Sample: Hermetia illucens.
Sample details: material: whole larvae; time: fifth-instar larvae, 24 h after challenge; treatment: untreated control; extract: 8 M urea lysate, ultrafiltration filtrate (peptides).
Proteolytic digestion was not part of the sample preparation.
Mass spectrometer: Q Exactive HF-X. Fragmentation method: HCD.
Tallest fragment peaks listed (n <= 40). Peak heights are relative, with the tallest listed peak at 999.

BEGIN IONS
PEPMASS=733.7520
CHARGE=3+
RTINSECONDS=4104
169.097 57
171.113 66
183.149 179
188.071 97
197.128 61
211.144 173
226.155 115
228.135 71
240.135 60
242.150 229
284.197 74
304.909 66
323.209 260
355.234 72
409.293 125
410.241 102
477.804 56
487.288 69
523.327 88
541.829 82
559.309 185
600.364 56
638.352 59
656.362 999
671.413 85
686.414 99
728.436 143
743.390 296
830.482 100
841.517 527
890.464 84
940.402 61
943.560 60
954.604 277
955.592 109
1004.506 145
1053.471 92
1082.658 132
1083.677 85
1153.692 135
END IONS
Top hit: IGLAKSTGLIQLNFSPPKSLD, confident
Modifications: none | Formula: C100H167N25O30 | Theoretical neutral mass: 2198.2311 Da | Explained intensity: 71% | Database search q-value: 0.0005 | Source protein: Deltamethrin resistance protein prag01 domain-containing protein (HERILL_LOCUS4095, A0A7R8UHU4) | Neutral mass: 2198.234 Da
Explained peaks: b2 at 171.113, int. PK at 226.155, int. LN at 228.135, int. IQ at 242.150, b3 at 284.197, int. PPK at 323.209, b4 at 355.234, int. SPPK at 410.241, b10++ at 477.804, int. PPKSL at 523.327, b11++ at 541.829, y5 at 559.309, y6-H2O at 638.352, y6 at 656.362, b7 at 671.413, b8 at 728.436, y7 at 743.390, b9 at 841.517, y8 at 890.464, b10 at 954.604, y9 at 1004.506, b11 at 1082.658